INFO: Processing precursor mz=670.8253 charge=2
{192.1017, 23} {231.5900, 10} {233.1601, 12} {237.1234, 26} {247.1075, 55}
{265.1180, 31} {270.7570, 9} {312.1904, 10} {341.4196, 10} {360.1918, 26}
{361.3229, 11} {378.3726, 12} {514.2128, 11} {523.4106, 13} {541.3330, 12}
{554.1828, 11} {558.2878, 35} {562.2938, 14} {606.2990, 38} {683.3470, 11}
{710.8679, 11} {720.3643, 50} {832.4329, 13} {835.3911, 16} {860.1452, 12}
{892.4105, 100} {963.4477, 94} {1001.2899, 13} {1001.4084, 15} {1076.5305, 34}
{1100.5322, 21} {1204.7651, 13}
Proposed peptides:
1. YTIAGN(+0.98)GTGTTGAR	90%
PTMs: deamidation on N6; Matched intensity: 58%; Cleavages seen: 6 of 13; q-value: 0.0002; Source protein: Oxidoreductase, FAD-binding (CT0565, Q8KEW7); Protein positions: 51-64; Measured neutral mass: 1339.636 Da; Residues whose order the peaks leave open: Y1-T2, G7-T8, G9-R14
Marked peaks: a2 (237.12) | b2-H2O (247.11) | b2 (265.12) | b3-H2O (360.19) | y6 (562.29) | y8 (720.36) | y9 (835.39) | y10 (892.41) | y11 (963.45) | y12 (1076.53)

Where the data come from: Sampled organism(s): Chlorobaculum tepidum TLS. Experimental condition: material: whole cell lysate; time: 20 hours post incubation. enzyme=trypsin. The fragmentation method was HCD.